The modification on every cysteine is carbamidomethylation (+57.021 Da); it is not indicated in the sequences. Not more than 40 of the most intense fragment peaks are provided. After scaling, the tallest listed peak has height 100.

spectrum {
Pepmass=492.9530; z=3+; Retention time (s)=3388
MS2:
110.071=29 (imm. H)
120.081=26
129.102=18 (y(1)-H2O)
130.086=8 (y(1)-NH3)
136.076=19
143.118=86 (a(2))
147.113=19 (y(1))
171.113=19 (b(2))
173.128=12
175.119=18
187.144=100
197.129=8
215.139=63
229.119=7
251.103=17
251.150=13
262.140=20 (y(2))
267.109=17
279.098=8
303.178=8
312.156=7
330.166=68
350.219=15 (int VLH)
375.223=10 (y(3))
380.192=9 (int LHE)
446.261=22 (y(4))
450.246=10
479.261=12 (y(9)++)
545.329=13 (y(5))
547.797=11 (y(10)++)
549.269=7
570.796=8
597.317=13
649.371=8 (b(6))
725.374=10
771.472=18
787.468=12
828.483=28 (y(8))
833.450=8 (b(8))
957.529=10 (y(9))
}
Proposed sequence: GIVLHEPSVVAIDK - 99%
Mass error: +1.6 ppm
Share of listed intensity explained: 42%
Cleavages seen: 10 of 13
From protein: Cell shape-determining protein MreB (mreB, A0A857DLX1)
Location: 23-36
Organism: Dehalobacter restrictus

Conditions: The sample is from Dehalobacter restrictus. Cleaved with trypsin. Which instrument and fragmentation? Orbitrap Exploris 480 and HCD.